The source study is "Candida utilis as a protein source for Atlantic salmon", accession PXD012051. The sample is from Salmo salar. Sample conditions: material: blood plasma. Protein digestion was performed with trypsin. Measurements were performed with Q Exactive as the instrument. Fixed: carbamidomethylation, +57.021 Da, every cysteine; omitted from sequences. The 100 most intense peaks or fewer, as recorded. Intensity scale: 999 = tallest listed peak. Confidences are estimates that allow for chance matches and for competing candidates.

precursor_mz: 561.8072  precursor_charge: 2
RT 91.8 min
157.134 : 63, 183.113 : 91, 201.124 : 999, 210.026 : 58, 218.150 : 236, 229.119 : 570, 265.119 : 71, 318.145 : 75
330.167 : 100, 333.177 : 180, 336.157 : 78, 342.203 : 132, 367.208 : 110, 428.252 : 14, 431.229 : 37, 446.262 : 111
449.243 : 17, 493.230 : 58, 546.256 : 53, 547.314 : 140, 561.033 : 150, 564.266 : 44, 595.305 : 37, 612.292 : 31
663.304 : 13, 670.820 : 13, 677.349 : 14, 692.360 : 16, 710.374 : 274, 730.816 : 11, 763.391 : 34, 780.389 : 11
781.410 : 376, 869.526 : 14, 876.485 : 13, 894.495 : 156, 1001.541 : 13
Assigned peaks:
* 201.124 = a2
* 229.119 = b2
* 781.410 = y7
* 710.374 = y6
* 218.150 = y2
* 333.177 = y3
* 894.495 = y8
* 547.314 = y5
* 342.203 = b3
* 446.262 = y4
* 330.167 = internal TLD
* 336.157 = internal AYT
* 318.145 = internal AYT-18
* 265.119 = internal YT
* 493.230 = internal YTLD
* 449.243 = internal LAYT
* 692.360 = y6-18
* 428.252 = y4-18
* 677.349 = b6
* 876.485 = y8-18
Rank 1: DLLAYTLDAK
Confidence in the match: 99%
Could also be: none found
Modified residues: none
Monoisotopic mass: 1121.5968 Da
Precursor mass error: +2.7 ppm
Intensity explained: 82%
Bonds covered: 7 of 9
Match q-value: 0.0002
From protein: Apolipoprotein B-100 (LOC106571178, A0A1S3M854)
Residues: 2304-2313
Organism: Salmo salar
Neutral mass: 1121.600 Da
Specificity: one end was not made by the enzyme
Order taken from the database: D1-L2, A9-K10